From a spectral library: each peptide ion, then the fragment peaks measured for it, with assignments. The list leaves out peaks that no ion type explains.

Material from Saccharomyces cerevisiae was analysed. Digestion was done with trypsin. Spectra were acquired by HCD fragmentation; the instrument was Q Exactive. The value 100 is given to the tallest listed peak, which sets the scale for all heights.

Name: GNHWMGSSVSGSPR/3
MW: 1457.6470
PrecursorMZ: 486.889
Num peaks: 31
145.060 3 internal-GS
158.092 2 y1-NH3
159.091 7 immonium W
159.112 10 internal-SV-CO
171.099 3 y3-H2O++
175.118 10 y1
187.107 3 internal-SV
243.126 3 y5-H2O++
255.144 22 y2-NH3
272.170 5 y2
291.119 8 b3-H2O
292.103 3 b3-NH3
309.129 13 b3
324.144 3 internal-HW
342.175 2 y3-NH3
359.201 7 y3
398.213 5 y4-H2O
416.223 32 y4
467.212 4 a4
478.181 3 b4-NH3
485.245 6 y5-H2O
495.206 9 b4
503.255 100 y5
602.322 12 y6
626.247 4 b5
683.271 5 b6
689.353 4 y7
752.287 4 b7-H2O
770.298 1 b7
839.320 7 b8-H2O
857.335 3 b8
Posterior probability: 0.99

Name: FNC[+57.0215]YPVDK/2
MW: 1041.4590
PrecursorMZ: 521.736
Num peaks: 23
120.080 100 immonium F
129.101 28 y1-H2O
130.086 16 y1-NH3
133.042 5 immonium C(cam)
136.075 16 immonium Y
147.112 21 y1
169.132 13 internal-PV-CO
197.127 4 internal-PV
234.123 4 a2
244.127 4 y2-H2O
245.090 14 b2-NH3
262.117 18 b2
262.138 28 y2
296.104 9 internal-C[+57.0215]Y-CO
312.154 15 internal-PVD
324.099 8 internal-C[+57.0215]Y
361.205 7 y3
458.258 71 y4
513.219 5 p-NH3++
621.321 6 y5
781.352 15 y6
878.364 6 y7-NH3
895.394 14 y7
Posterior probability: 0.99

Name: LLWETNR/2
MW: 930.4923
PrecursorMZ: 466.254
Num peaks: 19
158.092 2 y1-NH3
159.091 27 immonium W
175.118 11 y1
199.180 53 a2
227.175 8 b2
272.135 4 y2-NH3
272.174 1 internal-LW-CO
289.160 3 y2
300.170 1 internal-LW
316.127 3 internal-WE
344.655 15 y5-NH3++
373.181 6 y3-NH3
390.208 25 y3
501.238 5 y4-H2O
519.250 36 y4
687.321 3 y5-H2O
688.303 5 y5-NH3
705.329 100 y5
818.412 11 y6
Posterior probability: 0.99